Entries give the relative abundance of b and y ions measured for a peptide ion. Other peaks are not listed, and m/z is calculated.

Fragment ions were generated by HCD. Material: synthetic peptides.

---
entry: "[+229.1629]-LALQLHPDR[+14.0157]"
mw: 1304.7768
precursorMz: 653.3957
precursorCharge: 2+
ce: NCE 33
peak_mz: [189.135, 304.162, 343.254, 401.214, 414.291, 453.292, 501.819, 527.375, 538.273, 559.332, 651.357, 655.434, 768.518, 779.416, 892.500, 905.577, 963.537, 1117.657]
rel_int: [100, 1, 30, 21, 24, 8, 1, 17, 12, 9, 10, 38, 39, 9, 8, 25, 18, 19]
label: ["y1", "y2", "b1", "y3", "b2", "b6^2", "b7^2", "b3", "y4", "b8^2", "y5", "b4", "b5", "y6", "y7", "b6", "y8", "b8"]

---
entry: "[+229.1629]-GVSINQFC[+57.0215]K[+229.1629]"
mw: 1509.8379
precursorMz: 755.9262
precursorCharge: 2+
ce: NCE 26
peak_mz: [287.192, 376.276, 386.260, 473.292, 536.306, 586.376, 683.375, 700.419, 811.433, 828.478, 925.476, 975.546, 1038.560, 1125.592, 1135.577, 1224.661]
rel_int: [33, 56, 100, 56, 67, 67, 56, 44, 33, 44, 89, 33, 22, 78, 22, 11]
label: ["b1", "y1", "b2", "b3", "y2", "b4", "y3", "b5", "y4", "b6", "y5", "b7", "y6", "y7", "b8", "y8"]

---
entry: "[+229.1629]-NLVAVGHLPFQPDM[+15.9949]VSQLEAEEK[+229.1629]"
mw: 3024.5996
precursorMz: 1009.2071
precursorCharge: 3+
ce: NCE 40
peak_mz: [344.213, 376.276, 457.297, 460.779, 505.318, 517.321, 556.366, 627.403, 634.361, 703.411, 705.398, 726.471, 783.493, 809.451, 834.441, 920.552, 947.525, 1033.636, 1075.583, 1162.615, 1261.684]
rel_int: [22, 44, 37, 29, 22, 10, 60, 73, 14, 4, 24, 47, 100, 2, 21, 37, 17, 14, 8, 18, 5]
label: ["b1", "y1", "b2", "b7^2", "y2", "b8^2", "b3", "b4", "y3", "b11^2", "y4", "b5", "b6", "b13^2", "y5", "b7", "y6", "b8", "y7", "y8", "y9"]

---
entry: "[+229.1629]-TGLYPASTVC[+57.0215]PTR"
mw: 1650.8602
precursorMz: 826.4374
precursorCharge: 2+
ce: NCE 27
peak_mz: [175.119, 331.218, 373.219, 388.239, 501.323, 533.250, 632.318, 664.387, 733.366, 761.440, 820.398, 832.477, 891.435, 919.509, 988.488, 1020.556, 1119.625, 1151.551, 1264.635, 1279.655, 1321.657, 1477.756]
rel_int: [13, 23, 11, 13, 55, 5, 3, 90, 4, 3, 6, 7, 5, 6, 100, 7, 17, 39, 8, 18, 27, 6]
label: ["y1", "b1", "y3", "b2", "b3", "y4", "y5", "b4", "y6", "b5", "y7", "b6", "y8", "b7", "y9", "b8", "b9", "y10", "y11", "b10", "y12", "b12"]

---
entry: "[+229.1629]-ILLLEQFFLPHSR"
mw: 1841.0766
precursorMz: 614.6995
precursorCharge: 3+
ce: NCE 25
peak_mz: [175.119, 200.109, 248.635, 262.151, 305.177, 343.254, 378.711, 399.210, 452.245, 456.338, 496.263, 516.275, 569.422, 580.796, 609.347, 637.338, 682.506, 756.415, 790.974, 811.549, 834.490, 903.484, 939.608, 1031.542, 1086.676, 1160.585, 1233.745, 1346.828]
rel_int: [2, 1, 22, 4, 6, 2, 7, 4, 10, 6, 100, 5, 37, 3, 44, 1, 48, 53, 2, 33, 2, 32, 44, 10, 16, 3, 7, 4]
label: ["y1", "y3^2", "y4^2", "y2", "y5^2", "b1", "y6^2", "y3", "y7^2", "b2", "y4", "y8^2", "b3", "y9^2", "y5", "y10^2", "b4", "y6", "b11^2", "b5", "b12^2", "y7", "b6", "y8", "b7", "y9", "b8", "b9"]

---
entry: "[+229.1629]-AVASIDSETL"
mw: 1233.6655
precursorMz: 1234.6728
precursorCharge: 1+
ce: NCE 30
peak_mz: [301.207, 400.276, 471.313, 558.345, 671.429, 786.456, 873.488, 1002.531, 1103.578]
rel_int: [75, 100, 89, 96, 39, 100, 21, 26, 5]
label: ["b1", "b2", "b3", "b4", "b5", "b6", "b7", "b8", "b9"]